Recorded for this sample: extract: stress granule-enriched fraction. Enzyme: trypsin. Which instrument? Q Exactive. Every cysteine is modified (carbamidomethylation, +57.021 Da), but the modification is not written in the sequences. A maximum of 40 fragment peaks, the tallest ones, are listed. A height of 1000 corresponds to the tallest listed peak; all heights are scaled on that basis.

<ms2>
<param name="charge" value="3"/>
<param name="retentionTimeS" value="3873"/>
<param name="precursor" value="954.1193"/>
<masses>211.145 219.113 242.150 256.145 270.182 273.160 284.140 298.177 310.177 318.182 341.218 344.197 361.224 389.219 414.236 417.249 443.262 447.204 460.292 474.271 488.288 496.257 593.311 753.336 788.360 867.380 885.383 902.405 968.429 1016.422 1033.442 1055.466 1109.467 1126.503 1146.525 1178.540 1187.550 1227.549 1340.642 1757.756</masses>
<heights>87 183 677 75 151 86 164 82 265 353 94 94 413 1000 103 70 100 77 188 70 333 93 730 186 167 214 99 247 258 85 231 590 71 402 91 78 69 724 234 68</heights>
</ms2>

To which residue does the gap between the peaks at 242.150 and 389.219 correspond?
That is a gap of 147.069, so it matches phenylalanine (F) (residue mass 147.068).

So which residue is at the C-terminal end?
Residue: lysine (K).

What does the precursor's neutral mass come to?
M = (m/z − 1.00728) × 3 = 2859.336 Da.

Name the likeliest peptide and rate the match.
{"AVAFVPISGFNGDNMLTASTNCPWYK": "very high, 99%"}

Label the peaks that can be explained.
211.145,PI internal
219.113,AF internal
242.150,b3
256.145,PW-CO internal
284.140,PW internal
298.177,PIS internal
310.177,y2
318.182,VAF internal
344.197,FVP internal
361.224,a4
389.219,b4
417.249,VAFV internal
447.204,PWY internal
460.292,a5
488.288,b5
496.257,y3
593.311,y4
753.336,y5
867.380,y6
968.429,y7
1055.466,y8
1109.467,y9-NH3
1126.503,y9
1227.549,y10
1340.642,y11
1757.756,y15

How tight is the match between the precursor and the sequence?
0.0 ppm, based on a calculated m/z of 954.1193.

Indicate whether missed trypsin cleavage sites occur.
Zero missed sites.

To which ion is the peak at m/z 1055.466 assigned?
It is y8 at m/z 1055.466: the last 8 residues (STNCPWYK), charge 1+.

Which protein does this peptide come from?
Elongation factor 1-alpha (TEF1, A0A2H3GTB6, Gibberella zeae), residues 186 to 211; it is shared, with other genes numbering 2.